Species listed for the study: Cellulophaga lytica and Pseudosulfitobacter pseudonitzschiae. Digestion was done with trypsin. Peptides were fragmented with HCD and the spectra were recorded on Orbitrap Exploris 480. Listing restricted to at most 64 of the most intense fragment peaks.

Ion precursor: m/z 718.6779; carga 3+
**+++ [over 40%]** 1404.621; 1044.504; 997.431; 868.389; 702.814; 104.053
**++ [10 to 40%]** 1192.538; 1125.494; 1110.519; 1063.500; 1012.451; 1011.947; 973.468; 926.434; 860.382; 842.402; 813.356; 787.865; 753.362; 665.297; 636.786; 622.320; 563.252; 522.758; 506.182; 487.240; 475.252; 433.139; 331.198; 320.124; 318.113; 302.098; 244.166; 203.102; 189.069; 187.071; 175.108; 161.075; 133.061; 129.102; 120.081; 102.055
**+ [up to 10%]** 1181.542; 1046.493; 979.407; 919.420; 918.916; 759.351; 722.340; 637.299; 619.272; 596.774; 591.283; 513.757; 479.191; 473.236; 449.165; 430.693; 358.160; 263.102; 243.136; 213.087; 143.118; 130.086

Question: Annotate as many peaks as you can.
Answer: 244.166 [y2+], 331.198 [y3+], 475.252 [y5+], 622.320 [y6+], 753.362 [y7+], 868.389 [y8+], 997.431 [y9+], 1110.519 [y10+], 1181.542 [y11+], 591.283 [y11++], 203.102 [b2+], 860.382 [b8+], 430.693 [b8++], 973.468 [b9+], 487.240 [b9++], 1044.504 [b10+], 522.758 [b10++], 129.102 [y1-H2O+], 130.086 [y1-NH3+], 175.108 [a2+], 187.071 [int. GE], 243.136 [int. LE], 358.160 [int. LED], 102.055 [immonium E], 104.053 [immonium M], 120.081 [immonium F]

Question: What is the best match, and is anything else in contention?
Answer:
  TTGEKPMDLALEDMFGSSPK (near certain)
Apparently also in the isolation window: MGEDFGIPDEHIRFDDFGG (3+, m/z 718.65): 133.061 [y2+], 189.069 [b2+], 318.113 [b3+], 433.139 [b4+], 813.356 [y7+], 926.434 [y8+], 1063.500 [y9+], 1192.538 [y10+], 1404.621 [y12+]